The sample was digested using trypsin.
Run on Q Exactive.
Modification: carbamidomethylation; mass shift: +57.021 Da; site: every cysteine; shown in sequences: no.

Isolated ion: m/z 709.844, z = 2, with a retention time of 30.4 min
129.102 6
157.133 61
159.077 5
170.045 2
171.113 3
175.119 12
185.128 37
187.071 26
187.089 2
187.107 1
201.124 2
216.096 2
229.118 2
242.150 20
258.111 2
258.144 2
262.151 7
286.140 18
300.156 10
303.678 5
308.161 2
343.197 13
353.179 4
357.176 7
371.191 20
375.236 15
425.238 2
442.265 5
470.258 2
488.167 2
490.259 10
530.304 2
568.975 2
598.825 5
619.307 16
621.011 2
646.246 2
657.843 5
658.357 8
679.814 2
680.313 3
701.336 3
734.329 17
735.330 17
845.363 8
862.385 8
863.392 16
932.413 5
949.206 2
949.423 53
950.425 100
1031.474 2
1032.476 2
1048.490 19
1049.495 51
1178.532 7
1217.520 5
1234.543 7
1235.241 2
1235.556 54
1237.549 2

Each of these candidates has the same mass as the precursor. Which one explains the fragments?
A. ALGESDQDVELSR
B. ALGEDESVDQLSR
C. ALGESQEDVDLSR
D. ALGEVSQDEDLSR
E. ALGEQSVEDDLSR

D, that is, ALGEVSQDEDLSR. The b and y ions that match come to 8 for A, 8 for B, 9 for C, 14 for D and 10 for E.

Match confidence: almost certain, 99%
Interpreted peaks:
| m/z | ion |
|---|---|
| 157.13 | a2 |
| 159.08 | int. GE-28 |
| 171.11 | int. LG |
| 175.12 | y1 |
| 185.13 | b2 |
| 187.07 | int. GE |
| 187.11 | int. VS |
| 201.12 | int. LS |
| 216.10 | int. SQ |
| 229.12 | int. EV |
| 242.15 | b3 |
| 262.15 | y2 |
| 286.14 | int. GEV |
| 300.16 | int. LGE |
| 343.20 | a4 |
| 353.18 | b4-18 |
| 371.19 | b4 |
| 375.24 | y3 |
| 442.27 | a5 |
| 470.26 | b5 |
| 490.26 | y4 |
| 619.31 | y5 |
| 701.34 | precursor-17(2+) |
| 734.33 | y6 |
| 845.36 | y7-17 |
| 862.39 | y7 |
| 949.42 | y8 |
| 1031.47 | y9-17 |
| 1032.48 | y9-17 M+1 |
| 1048.49 | y9 |
| 1217.52 | y11-17 |
| 1234.54 | y11 |